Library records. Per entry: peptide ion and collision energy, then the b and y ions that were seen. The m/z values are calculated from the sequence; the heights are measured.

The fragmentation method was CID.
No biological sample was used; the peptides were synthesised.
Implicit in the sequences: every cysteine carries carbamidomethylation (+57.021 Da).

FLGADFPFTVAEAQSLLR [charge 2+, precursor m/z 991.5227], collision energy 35
1807.927  12 b17
1721.886  15 y16
1694.842  1 b16
1664.864  3 y15
1593.827  73 y14
1581.758  5 b15
1494.726  42 b14
1478.800  182 y13
1366.668  24 b13
1331.732  1000 y12
1295.631  38 b12
1234.679  73 y11
1166.588  43 b11
1095.551  124 b10
1087.611  143 y10
996.483  1 b9
986.563  70 y9
917.989  5 y17(2+)
895.435  32 b8
887.495  476 y8
861.446  117 y16(2+)
816.457  160 y7
797.417  6 y14(2+)
748.366  18 b7
739.904  92 y13(2+)
687.415  198 y6
666.370  59 y12(2+)
651.314  214 b6
616.378  95 y5
544.309  1 y10(2+)
504.245  62 b5
488.319  111 y4
401.287  23 y3
389.218  11 b4
318.181  10 b3
288.203  9 y2

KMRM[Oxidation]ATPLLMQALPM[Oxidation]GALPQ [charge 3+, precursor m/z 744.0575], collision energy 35
1596.849  1 y15
1501.805  1 b13
1495.801  1 y14
1398.748  1 y13
1317.684  1 b11
1285.664  2 y12
1189.625  1 b10
1172.580  2 y11
1058.585  2 b9
1042.548  37 b19(2+)
994.022  1000 b18(2+)
986.015  54 y18(2+)
945.501  3 b8
937.480  67 b17(2+)
913.481  5 y9
873.450  9 b15(2+)
842.444  8 y8
832.417  6 b7
751.406  5 b13(2+)
735.364  12 b6
729.360  27 y7
694.864  16 b12(2+)
659.346  12 b11(2+)
634.316  2 b5
632.307  2 y6
595.316  17 b10(2+)
563.279  3 b4
529.796  4 b9(2+)
485.272  1 y5
473.254  4 b8(2+)
428.250  1 y4
416.244  2 b3
368.186  2 b6(2+)
357.213  8 y3
282.143  1 b4(2+)
260.143  2 b2
244.129  93 y2

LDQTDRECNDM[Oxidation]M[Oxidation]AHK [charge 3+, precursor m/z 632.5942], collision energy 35
1612.604  8 b13
1541.567  7 b12
1394.531  2 b11
1247.496  53 b10
1132.469  17 b9
1038.380  29 y8
1018.426  39 b8
891.846  702 y14(2+)
878.349  114 y7
875.335  407 b14(2+)
858.395  111 b7
834.332  1000 y13(2+)
771.287  305 b12(2+)
770.303  792 y12(2+)
764.307  85 y6
729.353  76 b6
719.779  269 y11(2+)
697.769  48 b11(2+)
662.266  232 y10(2+)
649.280  134 y5
624.251  143 b10(2+)
584.215  105 y9(2+)
573.251  124 b5
566.738  20 b9(2+)
519.694  158 y8(2+)
509.717  68 b8(2+)
502.244  66 y4
458.225  24 b4
439.678  36 y7(2+)
429.701  11 b7(2+)
382.657  11 y6(2+)
365.180  9 b6(2+)
357.177  90 b3
355.209  29 y3
325.143  98 y5(2+)
284.172  37 y2
229.118  166 b2

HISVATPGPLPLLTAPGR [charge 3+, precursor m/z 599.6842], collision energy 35
1183.683  15 b12
1091.657  13 y11
1070.599  14 b11
1034.636  37 y10
973.547  418 b10
937.583  40 y9
860.462  18 b9
830.493  30 y17(2+)
824.499  702 y8
783.456  37 b16(2+)
763.410  122 b8
734.930  367 b15(2+)
730.435  27 y15(2+)
706.388  36 b7
699.411  805 b14(2+)
648.887  919 b13(2+)
645.382  85 y13(2+)
614.362  235 y6
609.336  218 b6
594.859  15 y12(2+)
592.345  163 b12(2+)
535.803  166 b11(2+)
517.821  156 y10(2+)
508.288  166 b5
501.278  746 y5
487.277  875 b10(2+)
469.295  60 y9(2+)
437.251  63 b4
430.735  151 b9(2+)
412.753  1000 y8(2+)
400.230  575 y4
382.208  53 b8(2+)
364.227  14 y7(2+)
353.698  32 b7(2+)
338.182  44 b3
329.193  383 y3
305.171  9 b6(2+)
251.150  38 b2
251.143  38 y5(2+)
232.140  4 y2
219.129  19 b4(2+)
175.119  33 y1

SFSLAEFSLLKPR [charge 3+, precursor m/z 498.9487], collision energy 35
1095.572  1 b10
1060.615  1 y9
989.578  3 y8
982.488  1 b9
869.404  4 b8
860.535  4 y7
782.372  8 b7
713.467  21 y6
704.403  40 y12(2+)
635.304  24 b6
626.435  11 y5
612.337  3 b11(2+)
587.353  778 y10(2+)
530.811  780 y9(2+)
513.351  30 y4
506.261  13 b5
495.293  15 y8(2+)
435.224  58 b4
430.771  154 y7(2+)
400.267  40 y3
357.237  44 y6(2+)
322.140  120 b3
313.721  17 y5(2+)
272.172  29 y2
257.179  13 y4(2+)
235.108  1000 b2
175.119  4 y1

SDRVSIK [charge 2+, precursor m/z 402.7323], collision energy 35
717.425  5 y6
658.352  1000 b6
602.398  18 y5
545.268  226 b5
458.236  55 b4
446.297  47 y4
359.216  74 y6(2+)
359.167  74 b3
347.229  52 y3
329.680  16 b6(2+)
301.703  491 y5(2+)
273.138  12 b5(2+)
260.197  55 y2
229.622  4 b4(2+)
223.652  2 y4(2+)
203.066  15 b2
147.113  247 y1

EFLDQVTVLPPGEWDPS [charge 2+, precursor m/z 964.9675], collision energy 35
1726.832  20 b15
1652.817  1 y15
1611.805  14 b14
1539.733  9 y14
1425.726  5 b13
1424.706  6 y13
1296.683  11 b12
1296.647  11 y12
1239.662  4 b11
1197.579  72 y11
1142.609  7 b10
1096.531  10 y10
1045.556  687 b9
997.463  562 y9
932.472  423 b8
884.378  1000 y8
833.404  19 b7
787.326  11 y7
732.356  59 b6
690.273  13 y6
633.288  10 b5
633.251  10 y5
505.229  4 b4
504.209  3 y4
390.202  5 b3
318.130  4 y3

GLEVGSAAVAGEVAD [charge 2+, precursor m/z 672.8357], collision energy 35
1211.627  27 b14
1174.559  3 y13
1140.589  254 b13
1045.516  135 y12
1041.521  103 b12
946.448  240 y11
912.479  63 b11
889.426  82 y10
855.457  394 b10
802.394  204 y9
784.420  904 b9
731.357  229 y8
685.352  138 b8
660.320  215 y7
614.314  446 b7
561.251  1000 y6
543.277  218 b6
490.214  211 y5
456.245  39 b5
433.193  40 y4
399.224  102 b4
304.150  65 y3
300.155  89 b3
205.082  39 y2

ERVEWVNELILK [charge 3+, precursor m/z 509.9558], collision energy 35
1268.663  1 b10
1155.579  5 b9
1042.495  5 b8
1014.598  6 y8
913.453  7 b7
828.519  55 y7
799.410  112 b6
729.451  1000 y6
700.341  275 b5
699.909  7 y11(2+)
691.377  156 b11(2+)
634.835  93 b10(2+)
621.858  10 y10(2+)
615.408  132 y5
578.293  76 b9(2+)
572.324  8 y9(2+)
521.751  62 b8(2+)
514.262  26 b4
486.365  117 y4
457.230  90 b7(2+)
414.763  145 y7(2+)
400.208  635 b6(2+)
385.219  14 b3
373.281  84 y3
365.229  173 y6(2+)
350.674  70 b5(2+)
308.207  7 y5(2+)
286.151  22 b2
260.197  74 y2
257.635  2 b4(2+)
193.113  1 b3(2+)
187.144  10 y3(2+)
147.113  16 y1

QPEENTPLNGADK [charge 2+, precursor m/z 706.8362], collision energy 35
1284.607  46 y12
1266.560  65 b12
1187.554  54 y11
1151.533  32 b11
1080.496  21 b10
1058.511  113 y10
1023.474  25 b9
929.469  205 y9
909.431  6 b8
815.426  446 y8
796.347  18 b7
714.378  1000 y7
699.294  114 b6
642.807  189 y12(2+)
617.325  69 y6
598.247  124 b5
594.281  46 y11(2+)
504.241  353 y5
484.204  39 b4
465.238  33 y9(2+)
408.217  13 y8(2+)
390.198  295 y4
355.161  59 b3
333.177  92 y3
309.166  19 y6(2+)
262.140  32 y2
226.119  24 b2

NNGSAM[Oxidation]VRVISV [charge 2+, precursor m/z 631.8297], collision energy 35
1145.573  3 b11
1058.541  550 b10
1034.566  170 y10
977.545  68 y9
945.457  269 b9
890.513  131 y8
846.389  93 b8
819.476  103 y7
690.288  78 b7
672.440  164 y6
591.219  54 b6
574.808  72 y11(2+)
573.372  1000 y5
573.290  1000 b11(2+)
529.774  779 b10(2+)
517.787  23 y10(2+)
489.276  23 y9(2+)
473.232  410 b9(2+)
444.184  23 b5
423.698  40 b8(2+)
417.271  35 y4
410.241  23 y7(2+)
373.147  38 b4
318.202  57 y3
286.115  25 b3
229.093  60 b2
205.118  229 y2